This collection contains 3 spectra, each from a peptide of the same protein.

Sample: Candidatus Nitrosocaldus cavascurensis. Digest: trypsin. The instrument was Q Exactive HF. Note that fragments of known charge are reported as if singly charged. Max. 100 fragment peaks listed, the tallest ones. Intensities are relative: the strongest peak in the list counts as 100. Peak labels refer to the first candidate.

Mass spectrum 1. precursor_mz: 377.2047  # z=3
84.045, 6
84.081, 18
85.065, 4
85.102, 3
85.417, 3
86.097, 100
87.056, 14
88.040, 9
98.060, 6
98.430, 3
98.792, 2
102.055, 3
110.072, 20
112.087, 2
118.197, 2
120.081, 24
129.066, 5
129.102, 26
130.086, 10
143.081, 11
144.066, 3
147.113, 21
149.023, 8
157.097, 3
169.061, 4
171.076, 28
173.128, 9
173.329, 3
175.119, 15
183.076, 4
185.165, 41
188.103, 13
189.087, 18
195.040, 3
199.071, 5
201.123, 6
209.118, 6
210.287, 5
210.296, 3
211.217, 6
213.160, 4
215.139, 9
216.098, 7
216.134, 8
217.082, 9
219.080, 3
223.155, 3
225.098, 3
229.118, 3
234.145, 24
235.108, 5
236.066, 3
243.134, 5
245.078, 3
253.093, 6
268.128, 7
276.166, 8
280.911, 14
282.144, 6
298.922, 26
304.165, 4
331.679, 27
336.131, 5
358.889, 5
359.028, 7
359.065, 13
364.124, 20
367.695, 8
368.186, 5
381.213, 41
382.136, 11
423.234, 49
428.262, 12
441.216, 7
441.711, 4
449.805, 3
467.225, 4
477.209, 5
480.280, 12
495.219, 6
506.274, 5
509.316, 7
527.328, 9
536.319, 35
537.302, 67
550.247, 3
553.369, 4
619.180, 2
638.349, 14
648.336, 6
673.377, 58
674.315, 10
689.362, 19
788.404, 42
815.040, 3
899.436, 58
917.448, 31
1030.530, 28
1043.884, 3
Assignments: 84.05 imm E-H2O | 86.10 imm L/I | 88.04 imm D | 102.06 imm E | 110.07 imm H | 112.09 imm R-NH3 | 120.08 imm F | 175.12 y1 | 185.17 a2 | 213.16 b2 | 215.14 int(IE-CO) | 217.08 int(ED-CO) | 225.10 int(DH-CO) | 243.13 int(IE) | 245.08 int(ED) | 253.09 int(DH) | 276.17 y2 | 364.12 int(EDH-H2O) | 382.14 int(EDH) | 423.23 y3 | 495.22 int(IEDH) | 536.32 y4 | 673.38 y5 | 689.36 b6-H2O | 788.40 y6 | 899.44 y7-H2O | 917.45 y7 | 1030.53 y8
Possible identities:
#1 VIEDHLFTR - 0.99

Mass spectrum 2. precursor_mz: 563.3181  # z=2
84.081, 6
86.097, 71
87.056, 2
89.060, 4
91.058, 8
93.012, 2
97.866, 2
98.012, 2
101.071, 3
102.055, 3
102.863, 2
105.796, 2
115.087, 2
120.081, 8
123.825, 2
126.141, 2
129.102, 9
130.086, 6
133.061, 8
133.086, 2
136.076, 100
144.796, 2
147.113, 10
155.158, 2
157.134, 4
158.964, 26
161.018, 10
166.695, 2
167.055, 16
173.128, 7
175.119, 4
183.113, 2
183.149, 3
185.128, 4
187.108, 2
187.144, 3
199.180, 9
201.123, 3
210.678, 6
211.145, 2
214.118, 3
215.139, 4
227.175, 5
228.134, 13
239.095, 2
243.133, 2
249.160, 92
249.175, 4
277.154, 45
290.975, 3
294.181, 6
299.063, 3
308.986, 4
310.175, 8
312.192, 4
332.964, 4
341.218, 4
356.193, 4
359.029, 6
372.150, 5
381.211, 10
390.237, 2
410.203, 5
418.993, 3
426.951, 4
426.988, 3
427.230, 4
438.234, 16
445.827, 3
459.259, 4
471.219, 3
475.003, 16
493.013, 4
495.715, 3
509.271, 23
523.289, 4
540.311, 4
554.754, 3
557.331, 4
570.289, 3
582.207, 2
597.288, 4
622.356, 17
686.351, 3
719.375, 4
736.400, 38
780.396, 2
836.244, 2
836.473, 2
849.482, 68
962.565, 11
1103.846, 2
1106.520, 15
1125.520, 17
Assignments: 84.08 imm K-NH3 | 86.10 imm L/I | 87.06 imm N | 129.10 y1-H2O | 130.09 y1-NH3 | 136.08 imm Y | 147.11 y1 | 157.13 int(LA-CO) | 185.13 int(LA) | 199.18 int(LL-CO) | 227.18 int(LL) | 228.13 int(LN) | 249.16 a2 | 277.15 b2 | 310.18 y2 | 341.22 int(LLN) | 356.19 int(NLAG) | 381.21 y3 | 390.24 b3 | 438.23 y4 | 509.27 y5 | 622.36 y6 | 719.38 y7-NH3 | 736.40 y7 | 849.48 y8 | 962.57 y9
Possible identities:
#1 YLLNLAGAYK - 0.99

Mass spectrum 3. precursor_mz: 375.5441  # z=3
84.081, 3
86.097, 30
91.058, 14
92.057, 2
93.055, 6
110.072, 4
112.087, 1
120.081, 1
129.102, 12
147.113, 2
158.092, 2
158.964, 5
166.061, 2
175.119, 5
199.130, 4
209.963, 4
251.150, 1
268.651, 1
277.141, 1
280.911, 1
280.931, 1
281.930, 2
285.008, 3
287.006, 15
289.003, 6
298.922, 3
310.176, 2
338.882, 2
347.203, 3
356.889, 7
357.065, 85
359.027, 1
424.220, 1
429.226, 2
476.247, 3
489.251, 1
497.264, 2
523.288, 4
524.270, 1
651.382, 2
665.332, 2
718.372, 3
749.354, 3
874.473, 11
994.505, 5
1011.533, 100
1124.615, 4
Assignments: 86.10 imm L/I | 110.07 imm H | 112.09 imm R-NH3 | 158.09 y1-NH3 | 175.12 y1 | 251.15 b2 | 347.20 y3 | 429.23 y7-NH3++ | 476.25 y4 | 497.26 y8-H2O++ | 718.37 y6 | 874.47 y7 | 994.51 y8-NH3 | 1011.53 y8 | 1124.62 parent
Possible identities:
#1 IHRLEEATR - 0.99

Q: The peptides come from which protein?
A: Tritrans,polycis-undecaprenyl-diphosphate synthase (geranylgeranyl-diphosphate specific) (uppS, A0A2K5APZ6).

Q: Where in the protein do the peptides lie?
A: YLLNLAGAYK (10-19), IHRLEEATR (143-151), VIEDHLFTR (195-203).

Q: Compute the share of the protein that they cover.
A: Coverage: 28 of 266 residues, 11%.